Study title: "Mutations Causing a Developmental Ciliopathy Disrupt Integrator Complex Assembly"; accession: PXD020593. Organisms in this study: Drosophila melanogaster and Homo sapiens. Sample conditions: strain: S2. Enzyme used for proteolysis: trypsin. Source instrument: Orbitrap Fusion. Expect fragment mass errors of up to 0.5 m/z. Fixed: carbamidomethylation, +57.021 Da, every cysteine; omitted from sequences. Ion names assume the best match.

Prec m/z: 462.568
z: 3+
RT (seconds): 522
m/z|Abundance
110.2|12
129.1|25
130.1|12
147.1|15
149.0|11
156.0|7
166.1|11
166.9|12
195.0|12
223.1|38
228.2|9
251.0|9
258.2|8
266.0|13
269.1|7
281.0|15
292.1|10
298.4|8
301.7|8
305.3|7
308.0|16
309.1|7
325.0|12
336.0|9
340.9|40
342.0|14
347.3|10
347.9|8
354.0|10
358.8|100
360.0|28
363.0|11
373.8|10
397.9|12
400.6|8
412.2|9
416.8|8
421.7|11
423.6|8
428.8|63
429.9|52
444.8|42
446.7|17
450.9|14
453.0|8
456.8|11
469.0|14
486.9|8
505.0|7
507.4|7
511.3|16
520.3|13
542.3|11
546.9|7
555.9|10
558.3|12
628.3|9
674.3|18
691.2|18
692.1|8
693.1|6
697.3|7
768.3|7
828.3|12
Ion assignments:
147.1: y1+ +K
691.2: y6+
828.3: y7+ +H
251.0: b2+ +HL
308.0: b3+ +G
558.3: b5+ +HI
412.2: b7++ +HQ
520.3: b9++ +SE
555.9: b10++ +A
258.2: y2-H2O+
511.3: b9-H2O++
546.9: b10-H2O++
223.1: a2+ or b4++
347.3: y3+ or b9+++
456.8: p-H2O+++
692.1: y6+ M+1
Rank 1: HLGHIHQSEAEK (confident)
Modified residues: none; Molecular formula: C59H92N20O19; Backbone bonds with an ion: 8 of 11; Organism: Drosophila melanogaster; Measured neutral mass: 1384.682 Da; Residues whose order the peaks leave open: H1-L2, H4-I5, S8-E9